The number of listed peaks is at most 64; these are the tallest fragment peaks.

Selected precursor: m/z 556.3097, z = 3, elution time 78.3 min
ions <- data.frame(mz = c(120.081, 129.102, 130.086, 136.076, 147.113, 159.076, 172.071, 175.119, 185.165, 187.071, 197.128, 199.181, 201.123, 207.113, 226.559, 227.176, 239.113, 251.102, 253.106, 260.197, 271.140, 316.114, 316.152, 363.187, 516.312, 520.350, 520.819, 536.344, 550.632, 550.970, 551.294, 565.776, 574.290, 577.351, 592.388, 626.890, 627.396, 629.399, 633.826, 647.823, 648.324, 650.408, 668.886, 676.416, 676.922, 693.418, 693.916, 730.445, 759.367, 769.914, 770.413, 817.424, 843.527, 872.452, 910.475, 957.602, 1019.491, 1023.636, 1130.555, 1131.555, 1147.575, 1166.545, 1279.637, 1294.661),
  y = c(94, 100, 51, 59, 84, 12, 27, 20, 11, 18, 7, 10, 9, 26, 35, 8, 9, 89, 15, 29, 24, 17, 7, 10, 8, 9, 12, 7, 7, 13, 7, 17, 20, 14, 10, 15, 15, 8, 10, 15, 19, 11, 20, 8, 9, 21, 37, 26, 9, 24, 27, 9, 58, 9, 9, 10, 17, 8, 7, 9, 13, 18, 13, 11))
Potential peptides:
* KSDVRDVFAEFIIK (90%)
Mods: none
Molecular formula: C77H123N19O22
Monoisotopic mass: 1665.9090 Da
Intensity explained: 41%
Backbone bonds with an ion: 6 of 13
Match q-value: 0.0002
Protein match: Uncharacterized protein (Ferpe_1335, H9UD19)
Protein positions: 31-44
Observed mass: 1665.907 Da
Order not fixed by the main ion series: S2-D3, V4-E10
Labelled peaks: 120.081 imm. F | 129.102 y1-H2O+ | 130.086 y1-NH3+ | 147.113 y1+ | 260.197 y2+ | 520.350 y4+ | 550.632 precursor-NH3+++ | 550.970 precursor-NH3+++ isotope | 565.776 b10-NH3++ | 574.290 b10++ | 647.823 b11++ | 648.324 b11++ isotope | 668.886 y11++ | 769.914 y13++ | 770.413 y13++ isotope | 1130.555 b10-NH3+ | 1131.555 b10-NH3+ isotope | 1147.575 b10+

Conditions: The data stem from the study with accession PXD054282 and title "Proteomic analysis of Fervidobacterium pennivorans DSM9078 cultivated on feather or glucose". The sample was obtained from Fervidobacterium pennivorans DSM 9078. Sample details: strain: DSM 9078; genome: CP003260. Protein cleavage by trypsin. Which instrument? Orbitrap Exploris 480.